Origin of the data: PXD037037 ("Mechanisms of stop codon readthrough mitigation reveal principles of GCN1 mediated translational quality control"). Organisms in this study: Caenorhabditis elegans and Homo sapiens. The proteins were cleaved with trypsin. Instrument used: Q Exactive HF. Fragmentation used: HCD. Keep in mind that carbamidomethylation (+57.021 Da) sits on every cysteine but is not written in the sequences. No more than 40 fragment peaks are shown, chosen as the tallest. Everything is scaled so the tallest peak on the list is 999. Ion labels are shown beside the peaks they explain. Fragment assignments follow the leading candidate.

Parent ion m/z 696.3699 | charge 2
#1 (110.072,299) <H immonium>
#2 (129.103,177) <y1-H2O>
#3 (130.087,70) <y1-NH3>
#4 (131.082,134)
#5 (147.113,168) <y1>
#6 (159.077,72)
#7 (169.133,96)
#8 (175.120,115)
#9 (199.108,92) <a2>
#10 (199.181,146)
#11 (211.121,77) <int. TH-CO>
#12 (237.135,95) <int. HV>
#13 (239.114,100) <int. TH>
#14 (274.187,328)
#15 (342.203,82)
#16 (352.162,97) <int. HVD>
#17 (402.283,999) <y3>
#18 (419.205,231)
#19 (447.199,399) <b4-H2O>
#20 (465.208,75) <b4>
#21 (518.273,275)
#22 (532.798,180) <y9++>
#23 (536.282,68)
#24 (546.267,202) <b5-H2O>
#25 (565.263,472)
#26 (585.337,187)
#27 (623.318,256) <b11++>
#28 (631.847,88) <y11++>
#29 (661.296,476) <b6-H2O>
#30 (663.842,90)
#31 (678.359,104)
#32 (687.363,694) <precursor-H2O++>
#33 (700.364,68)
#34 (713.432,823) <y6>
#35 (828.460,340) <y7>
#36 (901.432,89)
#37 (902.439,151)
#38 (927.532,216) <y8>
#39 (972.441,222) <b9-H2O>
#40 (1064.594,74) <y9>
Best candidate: EPTHVDPVDVRK (high)
Modified residues: none | Chemical formula: C60H98N18O20 | Theoretical neutral mass: 1390.7205 Da | Precursor error: +3.4 ppm | Intensity explained: 70% | Bonds covered: 7 of 11 | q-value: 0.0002 | From protein: MICOS complex subunit MIC60-1 (immt-1, Q22505) | Organism: Caenorhabditis elegans | Order not shown by the fragments: P2-T3, P7-D9, V10-R11